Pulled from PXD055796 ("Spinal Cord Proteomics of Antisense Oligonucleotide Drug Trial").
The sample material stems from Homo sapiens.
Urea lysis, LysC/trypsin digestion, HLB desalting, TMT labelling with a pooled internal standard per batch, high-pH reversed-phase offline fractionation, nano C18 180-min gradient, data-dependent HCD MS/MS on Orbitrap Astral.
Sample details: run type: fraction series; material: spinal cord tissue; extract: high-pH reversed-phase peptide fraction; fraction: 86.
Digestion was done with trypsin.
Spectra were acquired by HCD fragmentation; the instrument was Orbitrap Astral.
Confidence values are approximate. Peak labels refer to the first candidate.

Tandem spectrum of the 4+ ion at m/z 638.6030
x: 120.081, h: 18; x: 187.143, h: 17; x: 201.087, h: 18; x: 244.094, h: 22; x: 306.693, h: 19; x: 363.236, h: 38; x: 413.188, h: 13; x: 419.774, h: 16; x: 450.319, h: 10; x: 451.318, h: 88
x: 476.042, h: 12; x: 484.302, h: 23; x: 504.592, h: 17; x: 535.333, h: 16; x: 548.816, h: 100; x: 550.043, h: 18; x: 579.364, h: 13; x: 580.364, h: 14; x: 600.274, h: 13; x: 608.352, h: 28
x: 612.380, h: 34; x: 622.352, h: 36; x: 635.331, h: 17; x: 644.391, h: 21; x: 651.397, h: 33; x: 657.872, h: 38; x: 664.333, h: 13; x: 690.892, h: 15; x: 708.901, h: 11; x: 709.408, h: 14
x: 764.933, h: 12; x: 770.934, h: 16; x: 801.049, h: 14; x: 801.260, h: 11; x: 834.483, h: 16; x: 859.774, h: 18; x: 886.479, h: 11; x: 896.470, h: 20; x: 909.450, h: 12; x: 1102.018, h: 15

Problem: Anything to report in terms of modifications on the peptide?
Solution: Yes. To be listed: a TMTpro tag on the N-terminus and a TMTpro tag on K17.

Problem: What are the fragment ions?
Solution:
548.816 b7(2+)
451.318 y1
363.236 b4(2+)
657.872 b9(2+)
622.352 b8(2+)
612.380 b3
651.397 y3
484.302 b6(2+)
244.094 int(QD)
306.693 b3(2+)
201.087 int(EA)
120.081 F immonium
419.774 b5(2+)
580.364 y2
764.933 b11(2+)
886.479 b13(2+)

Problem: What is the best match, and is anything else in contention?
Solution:
- [TMTpro]-LGHILEEFATLQDEAEK[TMTpro] (0.99)